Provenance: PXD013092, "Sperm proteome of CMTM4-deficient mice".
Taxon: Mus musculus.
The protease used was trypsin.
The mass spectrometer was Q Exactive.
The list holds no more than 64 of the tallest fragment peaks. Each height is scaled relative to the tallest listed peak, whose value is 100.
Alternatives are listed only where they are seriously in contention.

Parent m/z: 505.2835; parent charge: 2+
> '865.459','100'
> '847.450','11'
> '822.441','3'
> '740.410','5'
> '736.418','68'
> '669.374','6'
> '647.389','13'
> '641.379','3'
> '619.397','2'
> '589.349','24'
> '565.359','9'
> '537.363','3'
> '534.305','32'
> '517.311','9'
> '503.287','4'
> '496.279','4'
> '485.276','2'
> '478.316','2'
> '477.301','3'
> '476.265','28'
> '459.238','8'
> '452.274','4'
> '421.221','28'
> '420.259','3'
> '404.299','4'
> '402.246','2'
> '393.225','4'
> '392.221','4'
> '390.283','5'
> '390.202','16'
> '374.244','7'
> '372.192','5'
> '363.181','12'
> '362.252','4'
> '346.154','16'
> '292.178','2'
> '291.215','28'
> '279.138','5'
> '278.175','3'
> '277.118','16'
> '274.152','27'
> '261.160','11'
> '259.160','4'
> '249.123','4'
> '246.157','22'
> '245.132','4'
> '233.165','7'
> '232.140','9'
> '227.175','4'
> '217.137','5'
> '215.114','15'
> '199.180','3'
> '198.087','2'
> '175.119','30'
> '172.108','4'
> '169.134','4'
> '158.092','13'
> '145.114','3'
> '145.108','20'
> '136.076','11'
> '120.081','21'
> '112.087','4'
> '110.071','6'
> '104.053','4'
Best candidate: [iTRAQ4plex]-EFILMGR
Probability correct: 99%
Modified residues: an iTRAQ 4-plex tag on the N-terminus | Elemental formula: C43[13C]3H76N11[15N]O11S | Monoisotopic mass: 1008.5548 Da | Matched intensity: 60% | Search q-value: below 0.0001 | Protein: Mitochondrial-processing peptidase subunit alpha (Pmpca, Q9DC61) | Protein positions: 410-416 | Observed mass: 1008.552 Da
Peak assignments:
> '865.459','100' "?"
> '847.450','11' "?"
> '822.441','3' "?"
> '740.410','5' "?"
> '736.418','68' "y6"
> '669.374','6' "?"
> '647.389','13' "b4"
> '641.379','3' "?"
> '619.397','2' "a4"
> '589.349','24' "y5"
> '565.359','9' "?"
> '537.363','3' "?"
> '534.305','32' "b3"
> '517.311','9' "?"
> '503.287','4' "?"
> '496.279','4' "precursor-H2O++"
> '485.276','2' "?"
> '478.316','2' "?"
> '477.301','3' "?"
> '476.265','28' "y4"
> '459.238','8' "y4-NH3"
> '452.274','4' "?"
> '421.221','28' "b2"
> '420.259','3' "?"
> '404.299','4' "?"
> '402.246','2' "?"
> '393.225','4' "a2"
> '392.221','4' "?"
> '390.283','5' "?"
> '390.202','16' "?"
> '374.244','7' "internal FIL"
> '372.192','5' "?"
> '363.181','12' "y3"
> '362.252','4' "?"
> '346.154','16' "y3-NH3"
> '292.178','2' "?"
> '291.215','28' "?"
> '279.138','5' "?"
> '278.175','3' "?"
> '277.118','16' "?"
> '274.152','27' "b1"
> '261.160','11' "internal FI"
> '259.160','4' "?"
> '249.123','4' "?"
> '246.157','22' "a1"
> '245.132','4' "internal LM"
> '233.165','7' "internal FI-CO"
> '232.140','9' "y2"
> '227.175','4' "internal IL"
> '217.137','5' "internal LM-CO"
> '215.114','15' "y2-NH3"
> '199.180','3' "internal IL-CO"
> '198.087','2' "?"
> '175.119','30' "y1"
> '172.108','4' "?"
> '169.134','4' "?"
> '158.092','13' "y1-NH3"
> '145.114','3' "?"
> '145.108','20' "whole tag"
> '136.076','11' "?"
> '120.081','21' "imm F"
> '112.087','4' "imm R-NH3"
> '110.071','6' "?"
> '104.053','4' "imm M"